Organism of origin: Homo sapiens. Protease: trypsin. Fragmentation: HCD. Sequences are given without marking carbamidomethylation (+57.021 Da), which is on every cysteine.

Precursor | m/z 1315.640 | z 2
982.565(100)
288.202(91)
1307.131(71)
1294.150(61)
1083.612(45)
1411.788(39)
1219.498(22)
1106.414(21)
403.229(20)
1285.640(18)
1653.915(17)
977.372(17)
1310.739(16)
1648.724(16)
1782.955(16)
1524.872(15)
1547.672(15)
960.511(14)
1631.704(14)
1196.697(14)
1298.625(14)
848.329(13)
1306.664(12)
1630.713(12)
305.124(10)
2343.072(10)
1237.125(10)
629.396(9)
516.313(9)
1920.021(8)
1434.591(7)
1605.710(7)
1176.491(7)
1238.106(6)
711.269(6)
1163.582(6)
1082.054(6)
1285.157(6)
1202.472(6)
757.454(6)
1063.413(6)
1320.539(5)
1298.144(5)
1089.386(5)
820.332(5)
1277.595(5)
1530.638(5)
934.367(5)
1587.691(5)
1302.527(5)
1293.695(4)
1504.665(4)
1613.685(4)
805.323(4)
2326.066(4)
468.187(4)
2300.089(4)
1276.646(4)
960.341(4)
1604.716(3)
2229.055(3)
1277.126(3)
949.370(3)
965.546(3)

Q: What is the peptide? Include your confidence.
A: (+43.01)-NFYNEHEEITNLTPQQLIDLR 0.99

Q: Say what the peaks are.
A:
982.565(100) y8
288.202(91) y2
1307.131(71) precursor-NH3^2+
1294.150(61) ?
1083.612(45) y9
1411.788(39) y12
1219.498(22) b9
1106.414(21) b8
403.229(20) y3
1285.640(18) ?
1653.915(17) y14
977.372(17) b7
1310.739(16) y11
1648.724(16) b13
1782.955(16) y15
1524.872(15) y13
1547.672(15) b12
960.511(14) y16^2+
1631.704(14) b13-NH3
1196.697(14) y10
1298.625(14) ?
848.329(13) b6
1306.664(12) ?
1630.713(12) b13-H2O
305.124(10) b2
2343.072(10) b19
1237.125(10) y20^2+
629.396(9) y5
516.313(9) y4
1920.021(8) y16
1434.591(7) b11
1605.710(7) ?
1176.491(7) ?
1238.106(6) ?
711.269(6) b5
1163.582(6) y19^2+
1082.054(6) y18^2+
1285.157(6) ?
1202.472(6) b9-NH3
757.454(6) y6
1063.413(6) ?
1320.539(5) b10
1298.144(5) ?
1089.386(5) b8-NH3
820.332(5) a6
1277.595(5) ?
1530.638(5) b12-NH3
934.367(5) ?
1587.691(5) ?
1302.527(5) b10-H2O
1293.695(4) ?
1504.665(4) ?
1613.685(4) ?
805.323(4) ?
2326.066(4) b19-NH3
468.187(4) b3
2300.089(4) ?
1276.646(4) ?
960.341(4) b7-NH3
1604.716(3) ?
2229.055(3) ?
1277.126(3) ?
949.370(3) ?
965.546(3) y8-NH3

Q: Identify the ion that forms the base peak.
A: The ion at m/z 982.565 is y8, corresponding to the last 8 residues (PQQLIDLR), charge 1+.

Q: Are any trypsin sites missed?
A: No, none.

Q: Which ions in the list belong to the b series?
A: b2, b3, b5, b6, b7, b8, b9, b10, b11, b12, b13 and b19.